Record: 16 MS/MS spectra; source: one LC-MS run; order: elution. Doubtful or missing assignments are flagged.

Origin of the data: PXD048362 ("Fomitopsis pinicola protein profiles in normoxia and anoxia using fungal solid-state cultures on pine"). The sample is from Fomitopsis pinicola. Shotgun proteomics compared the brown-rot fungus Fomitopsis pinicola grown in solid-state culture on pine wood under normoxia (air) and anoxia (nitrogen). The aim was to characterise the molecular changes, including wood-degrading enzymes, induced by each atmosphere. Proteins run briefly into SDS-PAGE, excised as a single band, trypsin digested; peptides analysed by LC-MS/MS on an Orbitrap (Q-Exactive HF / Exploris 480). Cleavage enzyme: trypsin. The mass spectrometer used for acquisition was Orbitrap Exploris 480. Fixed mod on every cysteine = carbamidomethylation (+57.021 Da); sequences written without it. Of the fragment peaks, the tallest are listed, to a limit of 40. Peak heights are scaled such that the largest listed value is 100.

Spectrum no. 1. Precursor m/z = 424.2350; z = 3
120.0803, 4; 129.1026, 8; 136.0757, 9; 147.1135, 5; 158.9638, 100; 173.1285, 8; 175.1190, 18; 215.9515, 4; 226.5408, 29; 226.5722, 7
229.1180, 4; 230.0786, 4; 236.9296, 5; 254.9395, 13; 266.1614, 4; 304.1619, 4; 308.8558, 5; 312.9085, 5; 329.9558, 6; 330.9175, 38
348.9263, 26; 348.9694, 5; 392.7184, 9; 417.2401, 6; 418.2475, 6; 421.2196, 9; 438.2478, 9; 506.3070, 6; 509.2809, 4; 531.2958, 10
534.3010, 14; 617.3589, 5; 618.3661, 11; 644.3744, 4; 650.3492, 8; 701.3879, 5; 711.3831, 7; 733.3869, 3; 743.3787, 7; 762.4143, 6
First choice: RYTILDAPGHK
Confidence: 90%
Formula: C57H91N17O16
Theoretical neutral mass: 1269.6830 Da
Precursor error: +0.2 ppm
Cleavages seen: 5 of 10
Order not shown by the fragments: R1-T3, L5-D6, P8-H10
Peak annotations:
- 129.10: y1-H2O
- 136.08: Imm-Y
- 147.11: y1
- 266.16: y2-H2O
- 421.22: b3
- 438.25: y4
- 506.31: a4
- 509.28: y5
- 534.30: b4
- 762.41: b6

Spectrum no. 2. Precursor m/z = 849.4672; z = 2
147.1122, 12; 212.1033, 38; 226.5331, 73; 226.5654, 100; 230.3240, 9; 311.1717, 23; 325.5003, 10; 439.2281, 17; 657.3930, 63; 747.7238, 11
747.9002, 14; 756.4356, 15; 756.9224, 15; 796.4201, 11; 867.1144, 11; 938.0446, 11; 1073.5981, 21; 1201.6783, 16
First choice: VSPNVQAM[+15.9949]VVPGSGLVK
Confidence: 90%
Formula: C74H128N20O23S
Theoretical neutral mass: 1696.9182 Da
Precursor error: +1.0 ppm
Cleavages seen: 4 of 16
Order not shown by the fragments: V1-V5, A7-V10, P11-V16
Peak annotations:
- 147.11: y1
- 311.17: int(PNV)
- 439.23: int(PNVQ)
- 657.39: y7
- 747.90: y15-NH3(2+)
- 1073.60: y11
- 1201.68: y12

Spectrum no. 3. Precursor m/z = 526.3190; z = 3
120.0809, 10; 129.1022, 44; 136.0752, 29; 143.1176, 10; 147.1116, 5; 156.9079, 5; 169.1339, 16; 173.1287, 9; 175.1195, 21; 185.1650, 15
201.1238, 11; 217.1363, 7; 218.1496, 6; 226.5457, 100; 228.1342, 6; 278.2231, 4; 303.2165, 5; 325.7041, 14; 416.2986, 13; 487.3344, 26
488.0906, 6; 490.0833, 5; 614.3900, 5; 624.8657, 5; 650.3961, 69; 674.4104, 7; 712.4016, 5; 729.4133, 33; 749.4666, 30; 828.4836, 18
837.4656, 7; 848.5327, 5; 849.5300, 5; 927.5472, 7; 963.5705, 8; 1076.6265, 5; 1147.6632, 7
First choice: KTVTALDVVYALKR
Confidence: 99%
Formula: C72H125N19O20
Theoretical neutral mass: 1575.9348 Da
Precursor error: +0.2 ppm
Cleavages seen: 12 of 13
Order not shown by the fragments: K1-T2
Peak annotations:
- 136.08: Imm-Y
- 173.13: int(TV-CO)
- 175.12: y1
- 201.12: int(TV)
- 303.22: y2
- 325.70: y5(2+)
- 416.30: y3
- 487.33: y4
- 614.39: b6
- 624.87: y11(2+)
- 650.40: y5
- 674.41: y12(2+)
- 712.40: b7-NH3
- 729.41: b7
- 749.47: y6
- 828.48: b8
- 848.53: y7
- 849.53: y7 13C
- 927.55: b9
- 963.57: y8
- 1076.63: y9
- 1147.66: y10

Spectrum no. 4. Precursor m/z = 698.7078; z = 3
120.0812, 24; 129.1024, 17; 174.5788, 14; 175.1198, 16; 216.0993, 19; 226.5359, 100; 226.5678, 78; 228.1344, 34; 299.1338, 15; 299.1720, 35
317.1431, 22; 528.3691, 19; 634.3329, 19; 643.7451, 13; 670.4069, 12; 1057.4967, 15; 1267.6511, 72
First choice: GGIAITNTVPLTSIDHDEIK
Confidence: 60%
Peak annotations:
- 129.10: y1-H2O
- 228.13: b3
- 299.13: int(TNT-H2O)
- 299.17: b4
- 317.14: int(TNT)
- 634.33: y11(2+)
- 1267.65: y11

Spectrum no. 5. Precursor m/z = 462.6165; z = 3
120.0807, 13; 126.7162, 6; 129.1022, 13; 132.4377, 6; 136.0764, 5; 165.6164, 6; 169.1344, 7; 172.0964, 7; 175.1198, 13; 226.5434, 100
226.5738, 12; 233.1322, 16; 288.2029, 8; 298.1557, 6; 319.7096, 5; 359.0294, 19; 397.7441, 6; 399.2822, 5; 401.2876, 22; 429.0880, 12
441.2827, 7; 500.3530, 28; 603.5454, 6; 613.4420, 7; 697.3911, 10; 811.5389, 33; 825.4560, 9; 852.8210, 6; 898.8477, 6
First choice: M[+15.9949]IWKPTLVLLR
Confidence: 99%
Formula: C66H112N16O14S
Theoretical neutral mass: 1384.8265 Da
Precursor error: +0.9 ppm
Cleavages seen: 6 of 10
Order not shown by the fragments: M1-K4, P5-T6
Peak annotations:
- 175.12: y1
- 233.13: a2
- 288.20: y2
- 401.29: y3
- 441.28: precursor-CH4SO(3+)
- 500.35: y4
- 613.44: y5
- 811.54: y7

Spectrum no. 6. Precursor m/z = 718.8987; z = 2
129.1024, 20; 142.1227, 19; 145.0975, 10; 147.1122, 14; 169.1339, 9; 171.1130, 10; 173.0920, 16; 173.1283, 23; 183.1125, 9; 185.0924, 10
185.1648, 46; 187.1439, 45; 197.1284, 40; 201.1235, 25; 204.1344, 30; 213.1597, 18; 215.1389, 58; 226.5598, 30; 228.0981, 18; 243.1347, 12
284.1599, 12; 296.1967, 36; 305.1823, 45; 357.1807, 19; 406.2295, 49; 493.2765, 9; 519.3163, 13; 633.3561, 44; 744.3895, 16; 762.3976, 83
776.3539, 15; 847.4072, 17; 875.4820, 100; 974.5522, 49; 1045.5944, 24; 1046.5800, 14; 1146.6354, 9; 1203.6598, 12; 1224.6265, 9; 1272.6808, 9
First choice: VIGNGSFGIVFQAK
Confidence: 60%
Peak annotations:
- 129.10: y1-H2O
- 147.11: y1
- 185.16: a2
- 201.12: y2-NH3
- 213.16: b2
- 493.28: y4
- 1224.63: y12
- 1272.68: b13-H2O
Likely interfering peptide: LTVTASSTTSGTAVIENLTTGK (3+, m/z 718.05): y2 204.13, b2 215.14, y3 305.18, y4 406.23, y5 519.32, y6 633.36, y7 762.40, y8 875.48, y9 974.55, y10 1045.59, y11 1146.64, y12 1203.66

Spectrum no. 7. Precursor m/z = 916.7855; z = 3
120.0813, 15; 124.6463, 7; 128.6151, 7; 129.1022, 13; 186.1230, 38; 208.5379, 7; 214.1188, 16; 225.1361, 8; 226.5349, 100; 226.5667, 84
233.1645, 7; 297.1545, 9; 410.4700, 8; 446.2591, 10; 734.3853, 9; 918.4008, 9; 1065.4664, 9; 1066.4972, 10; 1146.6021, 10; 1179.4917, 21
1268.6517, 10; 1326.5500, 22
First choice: NVTLELGGKSPNVIFDDCDLDEAVK
Confidence: 60%
Peak annotations:
- 120.08: Imm-F
- 129.10: y1-H2O
- 186.12: a2
- 214.12: b2
- 297.15: b3-H2O
- 446.26: y4
- 1179.49: y10
- 1326.55: y11

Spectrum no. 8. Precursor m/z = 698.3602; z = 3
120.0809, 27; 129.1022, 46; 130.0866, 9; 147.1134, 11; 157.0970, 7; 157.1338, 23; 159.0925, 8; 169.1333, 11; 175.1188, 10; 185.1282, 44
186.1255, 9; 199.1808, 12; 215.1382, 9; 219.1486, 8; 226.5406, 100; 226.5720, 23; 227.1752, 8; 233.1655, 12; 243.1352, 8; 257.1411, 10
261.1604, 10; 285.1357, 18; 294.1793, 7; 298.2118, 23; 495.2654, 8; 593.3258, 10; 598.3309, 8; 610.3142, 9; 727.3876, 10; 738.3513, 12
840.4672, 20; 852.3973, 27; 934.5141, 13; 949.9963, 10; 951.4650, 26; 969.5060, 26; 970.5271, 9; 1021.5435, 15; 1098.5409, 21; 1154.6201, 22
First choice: VPSTEMEAVKSPLMGLFEK
Confidence: 60%
Peak annotations:
- 120.08: Imm-F
- 129.10: y1-H2O
- 130.09: y1-NH3
- 147.11: y1
- 169.13: a2
- 593.33: y5
- 934.51: y8
- 1021.54: y9

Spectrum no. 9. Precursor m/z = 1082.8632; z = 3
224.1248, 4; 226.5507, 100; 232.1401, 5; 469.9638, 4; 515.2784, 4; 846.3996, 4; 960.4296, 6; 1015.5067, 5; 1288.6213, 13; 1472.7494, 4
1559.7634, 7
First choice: SRGFGFVTYSSGLEAQSAITNLNEQELDGR
Confidence: 60%
Peak annotations:
- 232.14: y2
- 846.40: y7
- 960.43: y8
- 1015.51: b9
- 1288.62: y11
- 1472.75: y13
- 1559.76: b15

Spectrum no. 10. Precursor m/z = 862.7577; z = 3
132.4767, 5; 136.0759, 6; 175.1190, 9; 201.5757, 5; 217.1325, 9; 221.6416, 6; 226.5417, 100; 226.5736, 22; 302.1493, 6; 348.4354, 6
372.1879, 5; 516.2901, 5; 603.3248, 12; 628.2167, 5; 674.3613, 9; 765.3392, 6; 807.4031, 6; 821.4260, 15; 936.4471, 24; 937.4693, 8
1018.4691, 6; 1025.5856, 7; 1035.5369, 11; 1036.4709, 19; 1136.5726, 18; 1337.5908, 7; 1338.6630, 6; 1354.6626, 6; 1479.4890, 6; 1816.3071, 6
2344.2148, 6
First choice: YSRNDELGTPFGITVDFASVQNR
Confidence: 90%
Formula: C113H172N32O38
Theoretical neutral mass: 2585.2510 Da
Precursor error: +0.1 ppm
Cleavages seen: 9 of 22
Order not shown by the fragments: Y1-T9, P10-I13, V20-N22
Peak annotations:
- 136.08: Imm-Y
- 175.12: y1
- 302.15: int(PFG)
- 516.29: y4
- 603.32: y5
- 674.36: y6
- 821.43: y7
- 936.45: y8
- 1018.47: b9-H2O
- 1035.54: y9
- 1036.47: b9
- 1136.57: y10

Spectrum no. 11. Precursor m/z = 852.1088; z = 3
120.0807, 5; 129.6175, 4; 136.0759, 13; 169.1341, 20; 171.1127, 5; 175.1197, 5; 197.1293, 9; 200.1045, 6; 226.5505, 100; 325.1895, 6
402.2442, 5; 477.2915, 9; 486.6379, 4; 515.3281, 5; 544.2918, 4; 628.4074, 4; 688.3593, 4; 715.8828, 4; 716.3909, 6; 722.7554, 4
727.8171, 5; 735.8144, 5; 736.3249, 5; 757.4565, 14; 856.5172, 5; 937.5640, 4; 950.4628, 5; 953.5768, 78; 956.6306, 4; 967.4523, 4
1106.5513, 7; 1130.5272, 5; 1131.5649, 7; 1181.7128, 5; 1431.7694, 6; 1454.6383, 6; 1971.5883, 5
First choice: QAAQGHLFNYNEDIPVELLVQR
Confidence: 90%
Formula: C114H176N32O35
Theoretical neutral mass: 2553.2976 Da
Precursor error: +2.7 ppm
Cleavages seen: 9 of 21
Order not shown by the fragments: Q1-A2, A3-Y10, N11-I14, V20-Q21
Peak annotations:
- 120.08: Imm-F
- 136.08: Imm-Y
- 169.13: int(PV-CO)
- 175.12: y1
- 197.13: int(PV)
- 200.10: b2
- 402.24: y3
- 477.29: y8(2+)
- 515.33: y4
- 628.41: y5
- 688.36: b7-H2O
- 735.81: b13-H2O(2+)
- 736.32: b13-NH3(2+)
- 757.46: y6
- 856.52: y7
- 950.46: b9-NH3
- 953.58: y8
- 1130.53: b10

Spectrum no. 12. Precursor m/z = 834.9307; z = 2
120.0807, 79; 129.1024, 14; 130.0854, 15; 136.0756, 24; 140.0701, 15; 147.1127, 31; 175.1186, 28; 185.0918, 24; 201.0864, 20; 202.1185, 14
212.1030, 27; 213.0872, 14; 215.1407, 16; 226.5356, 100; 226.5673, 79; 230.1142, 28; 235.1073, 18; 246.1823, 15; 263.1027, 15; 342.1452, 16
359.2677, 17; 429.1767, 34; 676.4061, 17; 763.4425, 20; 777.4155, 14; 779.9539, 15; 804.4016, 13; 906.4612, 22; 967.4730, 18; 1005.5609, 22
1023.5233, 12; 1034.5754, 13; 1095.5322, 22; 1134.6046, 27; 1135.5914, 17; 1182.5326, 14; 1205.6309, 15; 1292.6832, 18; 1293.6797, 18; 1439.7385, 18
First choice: QTFSAEELSSMVLVK
Confidence: 99%
Formula: C73H121N17O25S
Theoretical neutral mass: 1667.8440 Da
Precursor error: +1.7 ppm
Cleavages seen: 10 of 14
Order not shown by the fragments: Q1-T2, E7-L8, S10-V12
Peak annotations:
- 120.08: Imm-F
- 129.10: y1-H2O
- 130.09: y1-NH3
- 147.11: y1
- 202.12: a2
- 212.10: b2-H2O
- 213.09: b2-NH3
- 230.11: b2
- 246.18: y2
- 359.27: y3
- 676.41: y6
- 763.44: y7
- 1005.56: y9
- 1134.60: y10
- 1205.63: y11
- 1292.68: y12
- 1293.68: y12 13C
- 1439.74: y13

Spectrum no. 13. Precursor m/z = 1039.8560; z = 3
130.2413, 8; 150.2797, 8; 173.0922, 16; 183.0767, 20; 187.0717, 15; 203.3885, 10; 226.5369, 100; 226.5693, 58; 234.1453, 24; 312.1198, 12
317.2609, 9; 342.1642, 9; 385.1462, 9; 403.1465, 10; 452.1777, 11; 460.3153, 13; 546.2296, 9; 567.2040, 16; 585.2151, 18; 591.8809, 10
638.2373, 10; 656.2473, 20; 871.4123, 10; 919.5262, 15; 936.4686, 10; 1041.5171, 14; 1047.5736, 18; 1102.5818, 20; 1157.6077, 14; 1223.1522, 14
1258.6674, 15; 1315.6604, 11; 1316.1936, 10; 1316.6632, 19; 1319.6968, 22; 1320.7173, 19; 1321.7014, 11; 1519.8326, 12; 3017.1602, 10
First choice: EAEGTDALQGFQITHSLGGGTGAGMGTLLISK
Confidence: 60%
Peak annotations:
- 173.09: a2
- 183.08: b2-H2O
- 234.15: y2
- 312.12: b3-H2O
- 403.15: int(EGTD)
- 460.32: y4
- 585.22: b6-H2O
- 656.25: b7-H2O
- 919.53: y9
- 1047.57: y11
- 1157.61: y24-NH3(2+)
- 1315.66: y27(2+)
- 1319.70: y15
- 1519.83: y17

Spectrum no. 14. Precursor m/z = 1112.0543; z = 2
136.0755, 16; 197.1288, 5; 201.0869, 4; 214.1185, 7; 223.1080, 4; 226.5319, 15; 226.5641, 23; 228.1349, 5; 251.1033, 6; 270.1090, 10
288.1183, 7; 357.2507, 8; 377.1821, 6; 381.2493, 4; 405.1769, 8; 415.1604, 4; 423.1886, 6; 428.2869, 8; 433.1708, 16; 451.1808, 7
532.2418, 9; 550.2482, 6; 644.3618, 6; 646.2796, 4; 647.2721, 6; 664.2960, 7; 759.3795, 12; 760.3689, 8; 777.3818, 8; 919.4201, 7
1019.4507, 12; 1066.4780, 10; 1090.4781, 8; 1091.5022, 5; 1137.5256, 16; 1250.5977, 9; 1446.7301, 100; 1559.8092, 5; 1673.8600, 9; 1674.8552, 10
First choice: EASYVNIPVIAFCDTDAPLK
Confidence: 99%
Formula: C100H155N23O32S
Theoretical neutral mass: 2222.0929 Da
Precursor error: +0.5 ppm
Cleavages seen: 14 of 19
Order not shown by the fragments: E1-A2, P8-V9, T15-D16, P18-K20
Peak annotations:
- 136.08: Imm-Y
- 197.13: int(PV)
- 201.09: b2
- 214.12: int(VN)
- 223.11: int(SY-CO)
- 228.13: int(NI)
- 251.10: int(SY)
- 270.11: b3-H2O
- 288.12: b3
- 357.25: y3
- 377.18: int(YVN)
- 381.25: int(PVIA)
- 423.19: a4
- 428.29: y4
- 433.17: b4-H2O
- 451.18: b4
- 532.24: b5-H2O
- 550.25: b5
- 644.36: y6
- 646.28: b6-H2O
- 647.27: b6-NH3
- 664.30: b6
- 759.38: y7
- 777.38: b7
- 919.42: y8
- 1066.48: y9
- 1137.53: y10
- 1250.60: y11
- 1446.73: y13
- 1559.81: y14
- 1673.86: y15
- 1674.86: y15 13C

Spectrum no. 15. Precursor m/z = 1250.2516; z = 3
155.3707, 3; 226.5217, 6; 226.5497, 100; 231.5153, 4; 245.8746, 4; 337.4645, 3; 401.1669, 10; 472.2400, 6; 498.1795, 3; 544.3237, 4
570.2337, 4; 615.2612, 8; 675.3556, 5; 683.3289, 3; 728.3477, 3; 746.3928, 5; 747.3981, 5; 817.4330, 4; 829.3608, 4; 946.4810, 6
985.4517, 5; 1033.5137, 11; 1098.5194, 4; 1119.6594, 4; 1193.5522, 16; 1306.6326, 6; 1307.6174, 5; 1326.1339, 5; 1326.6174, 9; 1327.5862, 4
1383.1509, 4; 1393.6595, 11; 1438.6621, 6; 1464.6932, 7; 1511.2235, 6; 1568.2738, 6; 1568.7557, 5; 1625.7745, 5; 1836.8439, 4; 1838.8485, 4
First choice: LGDDVDLEQIAADTHGYVGSDLASLCSEAAMQQIR
Confidence: 90%
Formula: C156H250N44O59S2
Theoretical neutral mass: 3747.7356 Da
Precursor error: -0.7 ppm
Cleavages seen: 16 of 34
Order not shown by the fragments: L1-D4, V5-D6, E8-Q9, A11-V18, G19-L22, Q32-R35
Peak annotations:
- 401.17: b4
- 544.32: y4
- 615.26: b6
- 675.36: y5
- 728.35: b7
- 746.39: y6
- 817.43: y7
- 946.48: y8
- 985.45: b9
- 1033.51: y9
- 1098.52: b10
- 1193.55: y10
- 1306.63: y11
- 1326.13: y25(2+)
- 1393.66: y12
- 1438.66: b14-H2O
- 1464.69: y13
- 1511.22: y28(2+)
- 1836.84: y17

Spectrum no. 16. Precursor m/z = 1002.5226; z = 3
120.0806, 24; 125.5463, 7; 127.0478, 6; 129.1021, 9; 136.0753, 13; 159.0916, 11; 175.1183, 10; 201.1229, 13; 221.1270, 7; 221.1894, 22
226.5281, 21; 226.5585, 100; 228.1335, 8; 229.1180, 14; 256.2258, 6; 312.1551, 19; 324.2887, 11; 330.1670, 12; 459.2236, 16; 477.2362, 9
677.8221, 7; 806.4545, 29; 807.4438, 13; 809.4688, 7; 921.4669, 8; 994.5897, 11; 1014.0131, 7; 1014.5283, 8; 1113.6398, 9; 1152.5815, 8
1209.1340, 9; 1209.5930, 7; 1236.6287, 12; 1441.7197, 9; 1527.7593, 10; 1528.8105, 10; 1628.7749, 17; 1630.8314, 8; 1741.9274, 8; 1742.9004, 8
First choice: DLTFLLFETALLTSGFSLDDPTSFAKR
Confidence: 90%
Formula: C139H213N31O43
Theoretical neutral mass: 3004.5434 Da
Precursor error: +0.9 ppm
Cleavages seen: 10 of 26
Order not shown by the fragments: D1-L2, L5-E8, T9-L12, S14-F16, S17-D19, P21-K26
Peak annotations:
- 120.08: Imm-F
- 175.12: y1
- 201.12: a2
- 229.12: b2
- 312.16: b3-H2O
- 330.17: b3
- 459.22: b4-H2O
- 477.24: b4
- 806.45: y7
- 921.47: y8
- 1014.01: y19(2+)
- 1236.63: y11
- 1527.76: y14
- 1628.77: y15